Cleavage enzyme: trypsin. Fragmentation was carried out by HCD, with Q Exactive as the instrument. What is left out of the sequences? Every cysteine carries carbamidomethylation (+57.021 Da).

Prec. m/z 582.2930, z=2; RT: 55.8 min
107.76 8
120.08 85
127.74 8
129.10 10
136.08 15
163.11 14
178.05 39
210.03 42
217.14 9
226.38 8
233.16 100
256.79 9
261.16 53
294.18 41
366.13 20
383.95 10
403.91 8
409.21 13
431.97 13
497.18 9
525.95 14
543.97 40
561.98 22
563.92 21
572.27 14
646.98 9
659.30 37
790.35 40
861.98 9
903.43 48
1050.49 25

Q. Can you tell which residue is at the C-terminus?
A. Lysine (K).

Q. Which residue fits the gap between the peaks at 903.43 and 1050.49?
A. Between the peaks lies a gap of 147.06, matching phenylalanine (F), for which the residue mass is 147.07.

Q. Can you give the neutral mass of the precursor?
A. 1162.571 Da, calculated as (m/z − 1.00728) × 2.

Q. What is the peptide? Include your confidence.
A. IFLMSYDFK [very strong]

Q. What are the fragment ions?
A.
- 120.08: imm(F)
- 129.10: y1-H2O+
- 136.08: imm(Y)
- 233.16: a2+
- 261.16: b2+
- 294.18: y2+
- 366.13: internal-SYD
- 409.21: y3+
- 572.27: y4+
- 659.30: y5+
- 790.35: y6+
- 903.43: y7+
- 1050.49: y8+

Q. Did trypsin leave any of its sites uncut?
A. Count: 0.

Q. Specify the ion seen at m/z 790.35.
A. At m/z 790.35 the ion is y6+, which denotes the last 6 residues (MSYDFK), charge 1+.

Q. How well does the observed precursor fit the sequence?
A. The error is -1.6 ppm relative to the theoretical m/z of 582.2939.